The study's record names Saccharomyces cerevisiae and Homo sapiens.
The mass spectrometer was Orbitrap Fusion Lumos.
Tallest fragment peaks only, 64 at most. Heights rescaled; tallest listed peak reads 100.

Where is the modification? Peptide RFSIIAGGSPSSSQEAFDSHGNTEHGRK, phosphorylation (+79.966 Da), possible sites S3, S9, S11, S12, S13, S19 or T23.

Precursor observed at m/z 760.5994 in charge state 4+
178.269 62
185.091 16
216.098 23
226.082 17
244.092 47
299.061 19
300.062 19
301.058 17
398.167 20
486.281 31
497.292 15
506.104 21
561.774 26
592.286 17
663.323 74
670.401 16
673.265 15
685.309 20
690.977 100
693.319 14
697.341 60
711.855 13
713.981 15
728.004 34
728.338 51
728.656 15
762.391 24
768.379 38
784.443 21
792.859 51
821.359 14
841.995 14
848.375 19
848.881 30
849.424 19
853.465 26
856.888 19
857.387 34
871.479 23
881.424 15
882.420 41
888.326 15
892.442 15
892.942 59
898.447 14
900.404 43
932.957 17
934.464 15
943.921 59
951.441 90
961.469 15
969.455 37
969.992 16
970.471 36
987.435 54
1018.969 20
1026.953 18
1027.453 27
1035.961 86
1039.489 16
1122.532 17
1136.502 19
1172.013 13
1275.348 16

The peptide is RFS(ph)IIAGGSPSSSQEAFDSHGNTEHGRK, with the modification on S3. Fits S3, not S9: b5 at 697.341, b6 at 768.379 and b8 at 882.420. Fits S3, not S11: y19^3 at 690.977, b5 at 697.341 and y19^2 at 1035.961. Checked against y19^3 at 690.977, b5 at 697.341 and y19^2 at 1035.961: S3 fits, no fit for S12.

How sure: 99%
Peaks accounted for: 690.977: y19^3 | 951.441: b9-18 | 1035.961: y19^2 | 697.341: b5 | 943.921: y17^2 | 987.435: y18^2 | 792.859: b15^2 | 728.338: b14^2 | 900.404: y16^2 | 882.420: b8 | 768.379: b6 | 969.455: b9 | 970.471: b9 13C | 857.387: y15^2 13C | 486.281: b4-98 | 1027.453: y19-17^2 | 561.774: y10^2 | 871.479: b9-98 | 216.098: internal SQ | 784.443: b8-98 | 856.888: y15^2 | 1136.502: y22^2 | 1026.953: y19-18^2 | 1122.532: y10 | 670.401: b6-98 | 185.091: internal SP | 881.424: y8-17 | 497.292: y4 | 898.447: y8 | 1172.013: y23^2